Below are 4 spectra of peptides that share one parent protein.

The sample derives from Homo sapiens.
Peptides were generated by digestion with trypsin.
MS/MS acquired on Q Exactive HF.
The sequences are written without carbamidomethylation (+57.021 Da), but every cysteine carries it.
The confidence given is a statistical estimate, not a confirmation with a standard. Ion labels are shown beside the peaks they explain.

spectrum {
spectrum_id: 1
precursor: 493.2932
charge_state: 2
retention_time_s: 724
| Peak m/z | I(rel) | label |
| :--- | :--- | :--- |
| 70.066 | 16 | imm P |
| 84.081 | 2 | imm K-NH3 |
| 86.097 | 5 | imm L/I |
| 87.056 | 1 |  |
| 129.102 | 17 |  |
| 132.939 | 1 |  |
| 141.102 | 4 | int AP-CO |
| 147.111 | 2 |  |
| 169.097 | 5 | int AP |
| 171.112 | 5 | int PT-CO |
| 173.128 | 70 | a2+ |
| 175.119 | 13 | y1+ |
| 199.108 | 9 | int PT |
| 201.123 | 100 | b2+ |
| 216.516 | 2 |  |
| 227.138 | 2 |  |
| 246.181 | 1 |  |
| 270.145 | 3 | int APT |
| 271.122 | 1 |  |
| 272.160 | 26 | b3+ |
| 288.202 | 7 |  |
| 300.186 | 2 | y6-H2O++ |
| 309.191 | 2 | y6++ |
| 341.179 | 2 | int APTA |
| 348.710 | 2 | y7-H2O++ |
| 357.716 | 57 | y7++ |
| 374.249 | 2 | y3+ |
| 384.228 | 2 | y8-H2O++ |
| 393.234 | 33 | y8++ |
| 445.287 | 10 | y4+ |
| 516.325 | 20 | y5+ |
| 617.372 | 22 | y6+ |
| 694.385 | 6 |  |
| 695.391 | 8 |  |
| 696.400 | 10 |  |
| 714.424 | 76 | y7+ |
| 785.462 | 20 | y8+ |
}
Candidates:
* SLAPTAAAKR | 99%

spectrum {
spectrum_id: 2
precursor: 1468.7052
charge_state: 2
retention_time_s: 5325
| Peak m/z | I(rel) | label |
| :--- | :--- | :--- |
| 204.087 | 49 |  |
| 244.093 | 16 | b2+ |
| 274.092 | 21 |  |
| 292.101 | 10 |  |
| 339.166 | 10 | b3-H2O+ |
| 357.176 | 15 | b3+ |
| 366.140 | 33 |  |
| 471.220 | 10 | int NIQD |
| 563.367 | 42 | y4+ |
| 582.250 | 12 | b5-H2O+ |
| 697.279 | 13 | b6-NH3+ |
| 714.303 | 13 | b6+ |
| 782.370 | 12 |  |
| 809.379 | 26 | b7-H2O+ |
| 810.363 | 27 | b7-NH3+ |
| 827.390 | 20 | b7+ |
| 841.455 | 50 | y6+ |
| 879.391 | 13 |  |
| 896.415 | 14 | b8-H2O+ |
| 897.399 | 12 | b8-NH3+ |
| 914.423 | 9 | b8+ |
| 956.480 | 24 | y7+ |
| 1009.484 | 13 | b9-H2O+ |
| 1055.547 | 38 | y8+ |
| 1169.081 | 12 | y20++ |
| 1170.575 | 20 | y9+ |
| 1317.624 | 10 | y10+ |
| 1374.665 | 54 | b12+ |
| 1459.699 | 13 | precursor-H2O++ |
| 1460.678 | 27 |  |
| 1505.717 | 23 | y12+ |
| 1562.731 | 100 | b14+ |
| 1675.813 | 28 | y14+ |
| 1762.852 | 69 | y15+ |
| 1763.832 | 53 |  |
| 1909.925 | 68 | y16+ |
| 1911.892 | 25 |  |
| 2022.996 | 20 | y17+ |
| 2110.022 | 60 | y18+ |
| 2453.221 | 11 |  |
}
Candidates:
* ENIQDNISLFSLGMGFDVDYDFLKR | 99%

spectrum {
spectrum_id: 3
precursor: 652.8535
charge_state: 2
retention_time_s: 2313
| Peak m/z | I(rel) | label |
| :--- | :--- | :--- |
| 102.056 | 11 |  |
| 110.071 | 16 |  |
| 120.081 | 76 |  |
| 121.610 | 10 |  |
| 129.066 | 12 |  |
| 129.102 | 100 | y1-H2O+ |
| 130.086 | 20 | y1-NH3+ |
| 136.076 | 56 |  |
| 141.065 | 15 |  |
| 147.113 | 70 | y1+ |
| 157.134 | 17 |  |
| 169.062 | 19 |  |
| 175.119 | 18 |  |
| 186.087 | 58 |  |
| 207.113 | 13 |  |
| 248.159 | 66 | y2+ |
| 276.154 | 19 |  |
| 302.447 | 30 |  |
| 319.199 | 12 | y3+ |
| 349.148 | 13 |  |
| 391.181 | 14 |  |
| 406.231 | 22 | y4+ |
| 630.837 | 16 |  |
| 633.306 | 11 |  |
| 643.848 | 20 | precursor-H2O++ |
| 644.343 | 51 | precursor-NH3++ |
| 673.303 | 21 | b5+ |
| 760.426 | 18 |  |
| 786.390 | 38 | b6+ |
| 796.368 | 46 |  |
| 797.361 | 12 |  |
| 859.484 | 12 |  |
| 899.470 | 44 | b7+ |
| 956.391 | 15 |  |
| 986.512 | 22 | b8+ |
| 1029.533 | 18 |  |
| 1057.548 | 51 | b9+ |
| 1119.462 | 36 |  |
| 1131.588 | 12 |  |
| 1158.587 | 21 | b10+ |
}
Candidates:
* TWRNDLISATK | 99%

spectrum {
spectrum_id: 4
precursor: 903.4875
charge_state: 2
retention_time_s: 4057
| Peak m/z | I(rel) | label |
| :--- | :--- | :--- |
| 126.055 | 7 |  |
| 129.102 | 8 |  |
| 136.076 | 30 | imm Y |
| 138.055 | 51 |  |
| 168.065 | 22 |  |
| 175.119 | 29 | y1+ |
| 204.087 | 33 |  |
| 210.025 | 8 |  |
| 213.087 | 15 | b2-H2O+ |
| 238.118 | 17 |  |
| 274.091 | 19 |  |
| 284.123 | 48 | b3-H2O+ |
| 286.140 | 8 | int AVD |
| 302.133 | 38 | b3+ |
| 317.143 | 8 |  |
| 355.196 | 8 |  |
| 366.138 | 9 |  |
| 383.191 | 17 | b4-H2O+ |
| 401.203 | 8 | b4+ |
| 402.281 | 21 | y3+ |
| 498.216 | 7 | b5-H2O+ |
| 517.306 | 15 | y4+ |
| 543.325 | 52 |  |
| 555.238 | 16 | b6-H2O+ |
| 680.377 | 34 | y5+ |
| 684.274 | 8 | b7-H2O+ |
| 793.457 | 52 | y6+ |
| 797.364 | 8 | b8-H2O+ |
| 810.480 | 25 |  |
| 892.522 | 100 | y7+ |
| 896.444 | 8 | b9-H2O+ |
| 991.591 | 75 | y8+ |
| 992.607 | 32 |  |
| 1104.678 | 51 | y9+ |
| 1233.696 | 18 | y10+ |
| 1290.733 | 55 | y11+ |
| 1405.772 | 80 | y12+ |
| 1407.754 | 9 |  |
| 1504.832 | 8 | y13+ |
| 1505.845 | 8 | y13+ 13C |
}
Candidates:
* ETAVDGELVVLYDVKR | 99%

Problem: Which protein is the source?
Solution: Inter-alpha-trypsin inhibitor heavy chain H2 (ITIH2, P19823).

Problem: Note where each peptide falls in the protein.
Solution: ETAVDGELVVLYDVKR (266-281), TWRNDLISATK (357-367), ENIQDNISLFSLGMGFDVDYDFLKR (440-464), SLAPTAAAKR (597-606).

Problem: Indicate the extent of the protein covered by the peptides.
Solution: They account for 62 of the protein's 946 residues (7%).